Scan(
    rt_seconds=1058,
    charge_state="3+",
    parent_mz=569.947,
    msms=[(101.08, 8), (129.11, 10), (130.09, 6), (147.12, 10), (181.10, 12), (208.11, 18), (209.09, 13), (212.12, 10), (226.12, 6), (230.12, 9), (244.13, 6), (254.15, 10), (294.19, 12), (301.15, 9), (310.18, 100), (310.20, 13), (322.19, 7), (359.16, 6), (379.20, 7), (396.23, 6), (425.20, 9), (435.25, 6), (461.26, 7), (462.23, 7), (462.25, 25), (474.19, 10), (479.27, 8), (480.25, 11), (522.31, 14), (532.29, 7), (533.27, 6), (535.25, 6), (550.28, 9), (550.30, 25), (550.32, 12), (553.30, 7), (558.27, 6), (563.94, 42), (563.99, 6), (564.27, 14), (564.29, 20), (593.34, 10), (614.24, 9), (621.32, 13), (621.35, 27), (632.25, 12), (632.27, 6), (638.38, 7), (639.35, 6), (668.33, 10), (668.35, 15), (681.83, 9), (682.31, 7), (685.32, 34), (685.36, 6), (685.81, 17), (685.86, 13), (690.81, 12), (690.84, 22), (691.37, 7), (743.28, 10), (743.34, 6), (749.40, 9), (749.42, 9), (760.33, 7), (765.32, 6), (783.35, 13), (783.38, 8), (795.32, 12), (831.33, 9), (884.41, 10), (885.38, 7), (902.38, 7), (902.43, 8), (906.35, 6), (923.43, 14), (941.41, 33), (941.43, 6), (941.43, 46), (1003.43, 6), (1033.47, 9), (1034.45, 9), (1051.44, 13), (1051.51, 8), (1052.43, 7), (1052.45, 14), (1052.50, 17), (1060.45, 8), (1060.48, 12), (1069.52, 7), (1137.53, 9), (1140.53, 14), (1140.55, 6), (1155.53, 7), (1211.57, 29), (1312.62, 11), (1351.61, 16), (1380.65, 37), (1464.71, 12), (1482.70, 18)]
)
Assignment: QPIGTAAQGTDDKDYK (0.99)
Molecular formula: C72H114N20O28
Calculated mass: 1706.8111 Da
Intensity explained: 53%
Cleavages seen: 14 of 15
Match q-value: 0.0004
Measured neutral mass: 1706.819 Da
Peak assignments: y1 +K = 147.12 | y2 +Y = 310.18 | y3 +D = 425.20 | y4 +K = 553.30 | y5 +D = 668.33 | y6 +D = 783.35 | y7 +T = 884.41 | y8 +G = 941.43 | y9 +Q = 1069.52 | y9^2 = 535.25 | y10 +A = 1140.53 | y11 +A = 1211.57 | y12 +T = 1312.62 | y13^2 +G = 685.32 | y14 +I = 1482.70 | b2 +QP = 226.12 | b4 +IG = 396.23 | b7 +TAA = 639.35 | b12 = 1155.53 | y1-H2O = 129.11 | y1-NH3 = 130.09 | y6-H2O = 765.32 | y8-H2O = 923.43 | y8-H2O^2 = 462.23 | y9-H2O = 1051.44 | y9-NH3 = 1052.45 | y13-H2O = 1351.61 | y14-H2O = 1464.71 | b2-H2O = 208.11 | b2-NH3 = 209.09 | b3-NH3 = 322.19 | b4-NH3 = 379.20 | b5-H2O = 479.27 | b5-NH3 = 480.25 | b6-H2O = 550.30 | b7-H2O = 621.32 | b8-H2O = 749.40 | b12-H2O = 1137.53 | b14-H2O = 1380.65 | b14-H2O^2 = 690.81 | p-H2O^3 = 563.94 | p-NH3^3 = 564.27 | internal-DK = 244.13 | internal-GTAA = 301.15 | internal-DDK = 359.16 | internal-DDKD = 474.19 | y9-H2O isotope = 1052.43

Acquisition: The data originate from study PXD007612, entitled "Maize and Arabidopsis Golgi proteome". The study covers Arabidopsis thaliana and Zea mays. Peptides were generated by digestion with trypsin. Measurements were performed with TripleTOF 5600 as the instrument.